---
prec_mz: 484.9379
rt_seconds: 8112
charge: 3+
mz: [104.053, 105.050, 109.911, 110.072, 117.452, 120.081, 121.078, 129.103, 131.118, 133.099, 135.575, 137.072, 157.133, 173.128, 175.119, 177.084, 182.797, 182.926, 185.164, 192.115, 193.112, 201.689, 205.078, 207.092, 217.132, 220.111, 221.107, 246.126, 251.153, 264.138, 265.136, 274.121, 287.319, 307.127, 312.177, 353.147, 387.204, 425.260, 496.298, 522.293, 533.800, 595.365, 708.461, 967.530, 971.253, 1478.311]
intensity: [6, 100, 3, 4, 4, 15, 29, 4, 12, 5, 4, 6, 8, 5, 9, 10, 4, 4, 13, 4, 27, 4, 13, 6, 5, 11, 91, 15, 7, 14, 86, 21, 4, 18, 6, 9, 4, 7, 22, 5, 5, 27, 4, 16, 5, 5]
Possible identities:
1. LC(+57.02)LVGDSIVALHR (confidence 0.99)
Modified residues: carbamidomethylation on C2
Theoretical neutral mass: 1451.7919 Da
Intensity explained: 20%
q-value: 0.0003
Precursor neutral mass: 1451.792 Da
Assignments: 595.365 = y5 | 496.298 = y4 | 274.121 = b2 | 967.530 = y9 | 246.126 = a2 | 175.119 = y1 | 425.260 = y3 | 312.177 = y2 | 533.800 = y10++ | 110.072 = immonium H | 387.204 = b3

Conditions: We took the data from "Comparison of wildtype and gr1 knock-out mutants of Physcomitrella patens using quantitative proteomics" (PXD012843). Derived from Physcomitrium patens. The sample: material: protonema; treatment: high light; time: 1 h; mixed genotypes: wild type background (plastid roGFP2 sensor line) and gr1 knockout. Enzymatic digestion was performed using trypsin. Instrument: Q Exactive; fragmentation: HCD.